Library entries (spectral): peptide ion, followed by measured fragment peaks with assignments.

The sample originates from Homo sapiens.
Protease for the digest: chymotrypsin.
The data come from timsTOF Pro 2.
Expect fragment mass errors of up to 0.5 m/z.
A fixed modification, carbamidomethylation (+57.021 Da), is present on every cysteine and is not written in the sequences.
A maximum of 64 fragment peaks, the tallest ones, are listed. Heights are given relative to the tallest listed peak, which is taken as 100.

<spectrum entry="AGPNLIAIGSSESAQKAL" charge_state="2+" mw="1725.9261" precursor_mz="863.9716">
<peak_mz>202.2 269.2 295.2 312.2 329.2 357.2 409.3 436.2 453.3 453.3 457.2 481.2 538.4 539.4 566.4 567.4 578.3 584.8 603.3 603.6 617.4 631.3 637.4 648.3 658.4 702.4 707.4 714.5 715.9 726.4 733.9 750.5 751.5 758.9 759.3 763.4 765.4 772.4 772.4 776.4 789.5 798.4 798.9 800.0 807.5 824.4 829.4 833.4 853.4 856.0 856.5 891.4 916.4 921.5 961.5 977.5 978.5 1021.9 1090.6 1093.6 1111.6 1161.6 1161.6 1162.6</peak_mz>
<relInt>14 14 15 14 14 13 13 13 32 13 17 17 18 20 100 21 14 16 13 13 26 19 26 15 13 13 17 14 42 16 22 36 26 17 14 26 18 16 23 23 13 57 23 39 17 17 15 39 15 21 13 15 24 23 15 81 16 18 28 18 16 16 51 25</relInt>
<annotation>"" "" "" "a4" "" "" "" "b5-NH3" "b5" "" "" "" "a6" "" "b6" "b6+i" "" "" "" "" "y6" "" "b7" "" "" "" "" "" "" "" "" "b8" "" "" "" "" "" "" "" "" "b9-H2O" "b17^2" "" "y16^2" "b9" "" "" "y8" "" "" "" "" "" "" "" "y10" "y10+i" "" "y11" "b12-NH3" "" "" "y12" "y12+i"</annotation>
</spectrum>
Match confidence: 0.99

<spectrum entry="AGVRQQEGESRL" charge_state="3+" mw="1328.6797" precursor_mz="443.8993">
<peak_mz>303.2 311.7 347.1 375.3 384.3 384.7 393.2 393.7 395.2 413.3 429.6 438.9 448.2 478.3 484.8 495.3 504.3 508.3 512.3 520.3 529.3 530.8 532.3 543.3 543.8 544.8 545.3 551.8 552.3 557.8 561.3 562.3 563.3 566.3 566.8 569.3 573.3 573.8 592.3 592.8 593.3 593.3 601.3 601.8 602.3 602.3 606.8 612.3 612.8 613.3 620.8 621.3 621.8 622.3 629.8 630.3 630.8 640.4 641.4 672.4 690.4 691.4 698.4 768.4</peak_mz>
<relInt>3 15 4 12 3 5 100 4 4 3 3 3 5 2 8 3 8 3 7 10 5 7 9 6 5 2 3 8 3 4 33 7 3 48 7 3 4 4 2 5 2 5 10 78 8 5 4 3 8 3 4 12 6 4 22 21 11 13 7 6 11 6 3 5</relInt>
<annotation>"" "b6-H2O^2" "" "y3" "b4" "" "" "" "" "" "" "" "" "" "" "" "y4" "" "b5" "" "" "" "" "" "" "" "" "" "" "" "y5" "y5+i" "" "" "" "" "" "" "" "" "" "" "" "y10^2" "" "" "" "" "" "" "" "" "" "" "y11^2" "" "" "b6" "b6+i" "" "y6" "y6+i" "" ""</annotation>
</spectrum>
Match confidence: 0.99